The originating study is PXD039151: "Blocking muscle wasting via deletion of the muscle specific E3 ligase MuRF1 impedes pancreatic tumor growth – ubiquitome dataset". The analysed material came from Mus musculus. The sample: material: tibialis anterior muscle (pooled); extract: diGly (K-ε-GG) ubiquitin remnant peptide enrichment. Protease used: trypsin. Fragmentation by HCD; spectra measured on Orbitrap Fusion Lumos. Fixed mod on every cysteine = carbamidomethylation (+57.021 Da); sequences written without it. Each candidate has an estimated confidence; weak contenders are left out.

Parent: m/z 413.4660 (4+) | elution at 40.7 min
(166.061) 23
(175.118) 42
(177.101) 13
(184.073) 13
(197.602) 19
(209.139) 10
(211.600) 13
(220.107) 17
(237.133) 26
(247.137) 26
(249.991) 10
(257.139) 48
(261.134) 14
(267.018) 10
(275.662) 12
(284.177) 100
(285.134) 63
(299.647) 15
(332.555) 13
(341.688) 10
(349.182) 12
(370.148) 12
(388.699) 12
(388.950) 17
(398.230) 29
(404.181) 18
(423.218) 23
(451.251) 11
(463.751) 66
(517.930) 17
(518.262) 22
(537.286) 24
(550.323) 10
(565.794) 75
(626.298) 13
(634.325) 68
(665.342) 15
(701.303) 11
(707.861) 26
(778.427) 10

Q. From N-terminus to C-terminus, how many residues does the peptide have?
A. Length: 13 residues.

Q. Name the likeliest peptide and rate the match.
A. VHFHGFMLDVHRR
ID confidence: very strong

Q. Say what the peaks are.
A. y1 = 175.118; y4++ = 284.177; y5++ = 341.688; y6++ = 398.230; y7++ = 463.751; y8++ = 537.286; y9++ = 565.794; y10++ = 634.325; y10+++ = 423.218; y11++ = 707.861; y12+++ = 517.930; y12++++ = 388.699; b2 = 237.133; b4++ = 261.134; y3-NH3 = 451.251; y4-NH3 = 550.323; y4-NH3++ = 275.662; y5-NH3 = 665.342; y6-NH3 = 778.427; a2 = 209.139; internal-HF-CO = 257.139; internal-HF = 285.134; y12++++ M+1 = 388.950; y12+++ M+1 = 518.262